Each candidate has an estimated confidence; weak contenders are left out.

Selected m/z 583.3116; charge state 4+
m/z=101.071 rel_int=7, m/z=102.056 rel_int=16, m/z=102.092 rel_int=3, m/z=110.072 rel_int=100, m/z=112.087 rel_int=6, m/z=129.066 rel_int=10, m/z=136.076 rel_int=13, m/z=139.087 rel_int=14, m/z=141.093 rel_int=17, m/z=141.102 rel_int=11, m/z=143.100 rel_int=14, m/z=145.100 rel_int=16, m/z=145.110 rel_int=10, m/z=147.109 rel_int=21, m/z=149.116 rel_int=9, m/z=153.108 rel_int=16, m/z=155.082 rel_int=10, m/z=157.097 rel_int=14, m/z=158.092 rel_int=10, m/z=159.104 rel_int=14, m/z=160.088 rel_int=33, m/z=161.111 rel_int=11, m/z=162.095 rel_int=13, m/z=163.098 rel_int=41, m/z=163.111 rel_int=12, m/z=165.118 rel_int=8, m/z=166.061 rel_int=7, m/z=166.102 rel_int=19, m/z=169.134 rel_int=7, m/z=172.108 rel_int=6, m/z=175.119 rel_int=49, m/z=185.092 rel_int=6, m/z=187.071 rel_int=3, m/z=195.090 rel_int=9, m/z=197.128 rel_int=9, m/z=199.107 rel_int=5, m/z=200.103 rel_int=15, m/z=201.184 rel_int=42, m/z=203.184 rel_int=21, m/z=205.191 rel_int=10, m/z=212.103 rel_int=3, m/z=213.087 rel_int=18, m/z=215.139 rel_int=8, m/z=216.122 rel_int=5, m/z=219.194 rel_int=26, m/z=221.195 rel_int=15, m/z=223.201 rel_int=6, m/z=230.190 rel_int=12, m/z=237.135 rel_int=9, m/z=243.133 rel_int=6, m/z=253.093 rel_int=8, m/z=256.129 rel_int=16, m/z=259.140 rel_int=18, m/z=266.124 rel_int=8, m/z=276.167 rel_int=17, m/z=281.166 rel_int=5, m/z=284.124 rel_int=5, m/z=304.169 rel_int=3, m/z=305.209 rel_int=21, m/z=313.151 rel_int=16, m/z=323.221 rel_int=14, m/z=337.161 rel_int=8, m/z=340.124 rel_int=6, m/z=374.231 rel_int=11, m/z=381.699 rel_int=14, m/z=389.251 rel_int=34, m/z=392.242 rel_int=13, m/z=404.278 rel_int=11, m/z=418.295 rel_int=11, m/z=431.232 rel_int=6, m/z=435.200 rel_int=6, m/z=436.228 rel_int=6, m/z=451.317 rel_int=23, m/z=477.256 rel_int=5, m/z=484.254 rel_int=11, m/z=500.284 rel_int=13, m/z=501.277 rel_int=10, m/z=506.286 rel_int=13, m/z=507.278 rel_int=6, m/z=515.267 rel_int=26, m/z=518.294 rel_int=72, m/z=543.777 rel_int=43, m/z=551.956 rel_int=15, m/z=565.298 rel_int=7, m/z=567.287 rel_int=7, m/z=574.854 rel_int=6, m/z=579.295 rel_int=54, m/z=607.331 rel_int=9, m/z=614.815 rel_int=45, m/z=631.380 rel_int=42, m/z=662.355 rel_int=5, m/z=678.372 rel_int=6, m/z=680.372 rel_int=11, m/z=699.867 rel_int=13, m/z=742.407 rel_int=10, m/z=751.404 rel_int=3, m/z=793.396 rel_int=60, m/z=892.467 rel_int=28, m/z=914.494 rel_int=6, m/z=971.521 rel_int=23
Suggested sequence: (+304.21)-SNTADVHGAALGATEIELTR
Estimated confidence: 0.99
Chemical formula: C91[13C]7H164N29[15N]O35 | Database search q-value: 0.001 | From protein: Transketolase (MAE_14970, B0JUD1) | Protein positions: 262-281 | Protein's organism: Microcystis aeruginosa | Observed mass: 2329.217 Da | Stretches of unproven order: L11-G12, T14-E15
Marked peaks:
101.071 internal GA-CO
102.056 imm E
110.072 imm H
112.087 imm R-NH3
129.066 internal GA
158.092 y1-NH3
175.119 y1
187.071 internal AD
197.128 internal LT-H2O
200.103 internal GAA
215.139 internal LT
237.135 internal VH
243.133 internal EI
259.140 y2-NH3
266.124 internal HGA
276.167 y2
337.161 internal HGAA
389.251 y3
392.242 b1
431.232 y7++
500.284 y4-H2O
506.286 b2
515.267 b7++
518.294 y4
543.777 b8++
579.295 b9++
607.331 b3
614.815 b10++
631.380 y5
662.355 b11-H2O++
678.372 b4
699.867 b12++
742.407 y6-H2O
793.396 b5
892.467 b6
914.494 y8-H2O
971.521 y9-H2O

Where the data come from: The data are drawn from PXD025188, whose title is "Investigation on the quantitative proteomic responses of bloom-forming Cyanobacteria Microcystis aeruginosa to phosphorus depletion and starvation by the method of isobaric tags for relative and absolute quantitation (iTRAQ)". organism=Microcystis aeruginosa. Sample conditions: strain: FACHB-905; material: cells; medium: BG-11 with varied phosphorus; time: 7 days; mixed conditions: phosphorus 5.4 mg/L (2 replicates), 0.054 mg/L (3 replicates), 0 mg/L (3 replicates); fraction: SCX fraction 10. Cleavage enzyme: trypsin. Peptides were fragmented with HCD and the spectra were recorded on Q Exactive HF.